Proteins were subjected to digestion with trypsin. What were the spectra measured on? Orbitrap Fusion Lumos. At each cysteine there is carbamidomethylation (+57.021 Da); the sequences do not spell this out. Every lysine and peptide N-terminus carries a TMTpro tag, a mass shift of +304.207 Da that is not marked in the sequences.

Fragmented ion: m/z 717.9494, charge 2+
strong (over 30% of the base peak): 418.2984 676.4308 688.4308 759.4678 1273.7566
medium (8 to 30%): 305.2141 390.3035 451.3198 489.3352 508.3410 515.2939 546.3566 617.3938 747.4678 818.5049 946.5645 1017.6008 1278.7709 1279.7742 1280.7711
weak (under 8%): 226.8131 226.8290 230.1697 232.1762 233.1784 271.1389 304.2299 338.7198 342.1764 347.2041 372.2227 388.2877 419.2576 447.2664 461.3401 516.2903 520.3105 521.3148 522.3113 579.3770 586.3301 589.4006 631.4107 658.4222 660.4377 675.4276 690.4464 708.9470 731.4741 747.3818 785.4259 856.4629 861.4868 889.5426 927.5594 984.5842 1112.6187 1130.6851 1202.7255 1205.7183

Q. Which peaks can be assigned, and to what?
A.
m/z 451.3198: y1 +K
m/z 508.3410: y2 +G
m/z 579.3770: y3 +A
m/z 676.4308: y4 +P
m/z 747.4678: y5 +A
m/z 818.5049: y6 +A
m/z 889.5426: y7 +A
m/z 946.5645: y8 +G
m/z 1017.6008: y9 +A
m/z 418.2984: b1 +I
m/z 489.3352: b2 +A
m/z 546.3566: b3 +G
m/z 617.3938: b4 +A
m/z 688.4308: b5 +A
m/z 759.4678: b6 +A
m/z 927.5594: b8 +PA
m/z 984.5842: b9 +G
m/z 658.4222: y4-H2O
m/z 390.3035: a1
m/z 461.3401: a2
m/z 589.4006: a4
m/z 660.4377: a5
m/z 731.4741: a6
m/z 708.9470: prec-H2O^2
m/z 271.1389: AGAA internal
m/z 305.2141: tag ion

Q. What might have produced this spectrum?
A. {"IAGAAAPAGK": "99%"}

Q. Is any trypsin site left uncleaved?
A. No.

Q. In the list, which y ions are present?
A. y1, y2, y3, y4, y5, y6, y7, y8 and y9.

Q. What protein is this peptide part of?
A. Succinate--CoA ligase [ADP-forming] subunit alpha (sucD, Q6MGW0), residues 234 to 243.

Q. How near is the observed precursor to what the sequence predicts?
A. Referenced to the computed m/z of 717.9498, the error is -0.6 ppm.